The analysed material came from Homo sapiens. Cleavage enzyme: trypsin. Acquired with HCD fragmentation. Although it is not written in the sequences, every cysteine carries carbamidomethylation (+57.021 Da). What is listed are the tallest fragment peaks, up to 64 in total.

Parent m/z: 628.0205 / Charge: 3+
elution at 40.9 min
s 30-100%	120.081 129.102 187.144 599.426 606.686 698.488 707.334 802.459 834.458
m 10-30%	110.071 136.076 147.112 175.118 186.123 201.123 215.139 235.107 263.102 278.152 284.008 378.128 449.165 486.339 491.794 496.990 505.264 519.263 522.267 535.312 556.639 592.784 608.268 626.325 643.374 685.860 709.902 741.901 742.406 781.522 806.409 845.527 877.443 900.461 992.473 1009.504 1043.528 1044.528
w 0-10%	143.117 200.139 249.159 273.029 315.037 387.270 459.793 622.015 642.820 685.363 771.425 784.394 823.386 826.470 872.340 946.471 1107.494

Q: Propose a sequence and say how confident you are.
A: TLGKLEEEHM(+15.99)VIVIVR (99%)

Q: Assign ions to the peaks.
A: y1 at 175.118, y3 at 387.270, y4 at 486.339, y5 at 599.426, y6 at 698.488, y7 at 845.527, y8^2 at 491.794, y11^2 at 685.363, y12^2 at 741.901, y14^2 at 834.458, y14^3 at 556.639, b2 at 215.139, b7 at 771.425, b8 at 900.461, b9^2 at 519.263, b10^2 at 592.784, y12-CH4SO^2 at 709.902, y14-CH4SO^2 at 802.459, a2 at 187.144, prec-CH4SO^3 at 606.686, prec-H2O^3 at 622.015, imm H at 110.071, y11^2+i at 685.860, y12^2+i at 742.406